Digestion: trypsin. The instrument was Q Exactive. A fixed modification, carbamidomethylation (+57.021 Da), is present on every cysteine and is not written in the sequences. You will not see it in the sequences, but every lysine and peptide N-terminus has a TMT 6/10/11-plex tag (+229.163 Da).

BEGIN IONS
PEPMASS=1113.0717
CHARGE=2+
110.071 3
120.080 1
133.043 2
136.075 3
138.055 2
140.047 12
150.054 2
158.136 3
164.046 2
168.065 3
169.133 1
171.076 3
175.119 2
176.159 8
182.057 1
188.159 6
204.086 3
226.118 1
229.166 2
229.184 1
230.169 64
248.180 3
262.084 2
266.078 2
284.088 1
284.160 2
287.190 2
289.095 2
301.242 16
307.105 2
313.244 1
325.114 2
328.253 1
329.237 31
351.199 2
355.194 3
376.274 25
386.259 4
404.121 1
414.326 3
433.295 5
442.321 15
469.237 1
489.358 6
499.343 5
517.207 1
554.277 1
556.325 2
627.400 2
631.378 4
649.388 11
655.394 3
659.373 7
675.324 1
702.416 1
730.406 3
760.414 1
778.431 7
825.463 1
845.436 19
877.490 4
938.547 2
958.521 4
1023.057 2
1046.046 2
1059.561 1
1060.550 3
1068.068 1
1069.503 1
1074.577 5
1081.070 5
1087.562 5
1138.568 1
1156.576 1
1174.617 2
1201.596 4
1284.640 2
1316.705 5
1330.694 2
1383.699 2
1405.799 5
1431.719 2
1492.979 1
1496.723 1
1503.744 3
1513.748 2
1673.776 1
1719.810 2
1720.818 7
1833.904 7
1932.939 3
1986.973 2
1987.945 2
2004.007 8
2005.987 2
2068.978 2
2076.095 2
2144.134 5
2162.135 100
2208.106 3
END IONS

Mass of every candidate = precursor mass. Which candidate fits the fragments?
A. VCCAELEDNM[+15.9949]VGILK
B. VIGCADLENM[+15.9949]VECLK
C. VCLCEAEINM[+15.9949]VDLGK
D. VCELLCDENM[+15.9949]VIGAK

VIGCADLENM[+15.9949]VECLK, candidate B. Per candidate, the matched b and y ions number 3 for A, 14 for B, 3 for C and 2 for D.

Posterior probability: 99%
Peak labels: 376.274 y1 +K, 489.358 y2 +L, 649.388 y3 +C, 778.431 y4 +E, 1138.568 y7 +NM[+15.9949]V, 329.237 b1 +V, 442.321 b2 +I, 499.343 b3 +G, 659.373 b4 +C, 730.406 b5 +A, 845.436 b6 +D, 958.521 b7 +L, 1087.562 b8 +E, 1201.596 b9 +N, 631.378 y3-H2O, 760.414 y4-H2O, 1074.577 y7-CH4SO, 1316.705 y9-CH4SO, 1719.810 y13-CH4SO, 1284.640 b10-CH4SO, 301.242 a1, 414.326 a2, 702.416 a5, 1059.561 a8, 1081.070 precursor-CH4SO(2+), 289.095 int GCA, 404.121 int GCAD, 133.043 immonium C(cam), 230.169 intact tag